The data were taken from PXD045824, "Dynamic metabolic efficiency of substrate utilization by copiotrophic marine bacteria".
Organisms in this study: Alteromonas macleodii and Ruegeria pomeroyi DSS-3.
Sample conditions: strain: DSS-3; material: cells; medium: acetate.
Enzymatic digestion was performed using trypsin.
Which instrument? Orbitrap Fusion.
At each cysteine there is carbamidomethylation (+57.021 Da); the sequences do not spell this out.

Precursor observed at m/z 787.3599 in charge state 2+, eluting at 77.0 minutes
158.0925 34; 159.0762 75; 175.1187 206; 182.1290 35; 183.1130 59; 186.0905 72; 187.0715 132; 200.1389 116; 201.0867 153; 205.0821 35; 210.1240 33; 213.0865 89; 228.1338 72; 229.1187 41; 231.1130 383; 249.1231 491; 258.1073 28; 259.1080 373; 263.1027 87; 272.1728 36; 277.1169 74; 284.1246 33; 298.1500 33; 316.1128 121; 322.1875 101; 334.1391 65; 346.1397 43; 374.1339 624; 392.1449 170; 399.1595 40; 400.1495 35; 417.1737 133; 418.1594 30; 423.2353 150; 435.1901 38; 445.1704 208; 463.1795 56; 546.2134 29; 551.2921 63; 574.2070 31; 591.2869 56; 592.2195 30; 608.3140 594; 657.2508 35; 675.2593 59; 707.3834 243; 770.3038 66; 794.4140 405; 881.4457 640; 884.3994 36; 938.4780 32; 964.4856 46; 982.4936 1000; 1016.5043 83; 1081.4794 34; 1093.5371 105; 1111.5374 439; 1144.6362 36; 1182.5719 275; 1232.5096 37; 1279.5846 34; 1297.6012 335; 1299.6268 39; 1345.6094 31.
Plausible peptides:
* EFDAETSSVGQTFR - confident
Modified residues: none | Chemical formula: C67H100N18O26 | Theoretical neutral mass: 1572.7056 Da | Error: -0.2 ppm | Matched intensity: 79% | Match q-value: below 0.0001 | Stretches of unproven order: E1-F2
Assignments: y1-NH3 (158.0925) | DA-CO internal (159.0762) | y1 (175.1187) | DA internal (187.0715) | AE internal (201.0867) | a2 (249.1231) | b2-H2O (259.1080) | FD internal (263.1027) | b2 (277.1169) | DAE internal (316.1128) | y2 (322.1875) | FDA internal (334.1391) | b3-H2O (374.1339) | b3 (392.1449) | y3 (423.2353) | a4 (435.1901) | b4-H2O (445.1704) | b4 (463.1795) | y4 (551.2921) | y5-NH3 (591.2869) | b5 (592.2195) | y5 (608.3140) | b6-H2O (675.2593) | y6 (707.3834) | y7 (794.4140) | y8 (881.4457) | y9-H2O (964.4856) | y9 (982.4936) | y10 (1111.5374) | y11 (1182.5719) | y12-H2O (1279.5846) | y12 (1297.6012)